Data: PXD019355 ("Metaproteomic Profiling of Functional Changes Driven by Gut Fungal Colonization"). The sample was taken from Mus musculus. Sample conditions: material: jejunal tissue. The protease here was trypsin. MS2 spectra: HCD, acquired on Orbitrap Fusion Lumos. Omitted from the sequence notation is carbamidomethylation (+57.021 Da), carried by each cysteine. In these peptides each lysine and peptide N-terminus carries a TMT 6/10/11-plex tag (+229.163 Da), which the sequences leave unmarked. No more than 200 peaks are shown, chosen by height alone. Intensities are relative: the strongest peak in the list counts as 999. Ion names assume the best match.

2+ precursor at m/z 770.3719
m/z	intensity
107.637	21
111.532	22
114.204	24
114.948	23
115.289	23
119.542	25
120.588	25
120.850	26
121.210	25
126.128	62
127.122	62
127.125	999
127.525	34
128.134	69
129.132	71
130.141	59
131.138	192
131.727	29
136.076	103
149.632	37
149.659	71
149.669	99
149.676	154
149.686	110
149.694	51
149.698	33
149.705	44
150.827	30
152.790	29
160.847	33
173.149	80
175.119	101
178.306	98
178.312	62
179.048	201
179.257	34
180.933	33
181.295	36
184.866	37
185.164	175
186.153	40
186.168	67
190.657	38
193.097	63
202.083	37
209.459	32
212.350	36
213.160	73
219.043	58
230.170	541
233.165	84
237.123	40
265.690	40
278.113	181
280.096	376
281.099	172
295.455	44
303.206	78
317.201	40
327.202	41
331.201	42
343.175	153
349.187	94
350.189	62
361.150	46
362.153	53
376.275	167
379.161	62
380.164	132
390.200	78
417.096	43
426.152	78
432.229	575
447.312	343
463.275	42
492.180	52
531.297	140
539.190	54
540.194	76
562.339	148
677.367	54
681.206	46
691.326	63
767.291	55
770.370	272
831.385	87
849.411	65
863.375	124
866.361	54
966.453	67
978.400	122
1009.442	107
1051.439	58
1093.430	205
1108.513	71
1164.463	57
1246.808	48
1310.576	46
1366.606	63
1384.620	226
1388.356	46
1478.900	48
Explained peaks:
y1	376.28
y2	447.31
y3	562.34
y4	677.37
y6	849.41
y7	1009.44
y8	1108.51
b1	317.20
b2	432.23
b3	531.30
b4	691.33
b6	863.38
b7	978.40
b8	1093.43
b9	1164.46
precursor++	770.37
tag ion	230.17
tag reporter	126.13
tag reporter	127.12
tag reporter	127.13
tag reporter	128.13
tag reporter	129.13
tag reporter	130.14
tag reporter	131.14
Peptide matches:
1. SDVCGDDDAK [firm, 99%]
Monoisotopic mass: 1538.7288 Da
Explained intensity: 46%
Source protein: Myosin light chain kinase, smooth muscle (Mylk, Q6PDN3)
Location: 1892-1901
Species: Mus musculus
Observed mass: 1538.729 Da
Termini: one end was not made by the enzyme